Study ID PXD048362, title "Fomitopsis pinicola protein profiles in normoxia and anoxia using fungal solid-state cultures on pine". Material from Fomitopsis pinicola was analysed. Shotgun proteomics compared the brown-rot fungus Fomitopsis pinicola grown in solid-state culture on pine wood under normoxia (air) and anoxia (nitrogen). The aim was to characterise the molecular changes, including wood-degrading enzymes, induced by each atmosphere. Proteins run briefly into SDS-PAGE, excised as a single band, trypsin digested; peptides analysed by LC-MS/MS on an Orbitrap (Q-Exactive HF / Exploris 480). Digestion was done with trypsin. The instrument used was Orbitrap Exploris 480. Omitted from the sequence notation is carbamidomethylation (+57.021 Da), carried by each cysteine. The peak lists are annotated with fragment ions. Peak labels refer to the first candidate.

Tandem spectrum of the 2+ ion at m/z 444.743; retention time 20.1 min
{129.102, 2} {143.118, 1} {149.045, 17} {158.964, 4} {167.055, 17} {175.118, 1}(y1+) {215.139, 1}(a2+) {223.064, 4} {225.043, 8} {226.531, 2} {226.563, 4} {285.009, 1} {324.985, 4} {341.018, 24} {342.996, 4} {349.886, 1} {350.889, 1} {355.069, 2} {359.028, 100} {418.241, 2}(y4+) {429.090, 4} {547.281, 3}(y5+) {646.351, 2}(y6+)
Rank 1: ELVEAATR
Est. probability: 0.90
Elemental formula: C37H65N11O14
Share of listed intensity explained: 4%
Cleavages seen: 4 of 7
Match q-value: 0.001